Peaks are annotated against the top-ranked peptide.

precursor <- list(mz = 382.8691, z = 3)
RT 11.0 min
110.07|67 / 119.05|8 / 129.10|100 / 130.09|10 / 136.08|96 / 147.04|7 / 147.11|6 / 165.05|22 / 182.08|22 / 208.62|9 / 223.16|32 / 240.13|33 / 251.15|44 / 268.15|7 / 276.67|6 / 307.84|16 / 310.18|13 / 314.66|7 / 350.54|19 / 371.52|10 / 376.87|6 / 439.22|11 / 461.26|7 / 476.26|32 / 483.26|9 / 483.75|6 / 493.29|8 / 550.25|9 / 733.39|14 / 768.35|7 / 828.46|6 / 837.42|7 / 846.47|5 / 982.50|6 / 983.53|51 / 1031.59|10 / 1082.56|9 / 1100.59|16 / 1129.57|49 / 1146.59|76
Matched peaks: 182.08 [y1 +Y], 310.18 [y2 +K], 439.22 [y3 +E], 768.35 [y6 +NSQ], 251.15 [b2 +HL], 493.29 [b4 +KN], 837.42 [b7 +SQE], 483.26 [b8^2+ +K], 550.25 [y4-17], 476.26 [b4-17], 223.16 [a2], 376.87 [p-18^3+], 1146.59 [p], 110.07 [imm(H)], 136.08 [imm(Y)]
Interpretation: HLKNSQEKY
Confidence in the match: 99%
Other candidates: none found
Chemical formula: C50H79N15O16; Precursor mass error: +2.2 ppm; Neutral mass: 1145.585 Da; Residues whose order the peaks leave open: H1-L2, S5-Q6

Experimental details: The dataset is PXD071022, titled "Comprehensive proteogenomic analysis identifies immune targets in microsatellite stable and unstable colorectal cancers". The biological source of the sample is Homo sapiens. Recorded for this sample: material: primary tumor tissue (colon); clinical group: colorectal adenocarcinoma; extract: HLA class I peptides (W6/32 immunoprecipitation). Digestion protocol: none (no protease). What were the spectra measured on? Orbitrap Ascend.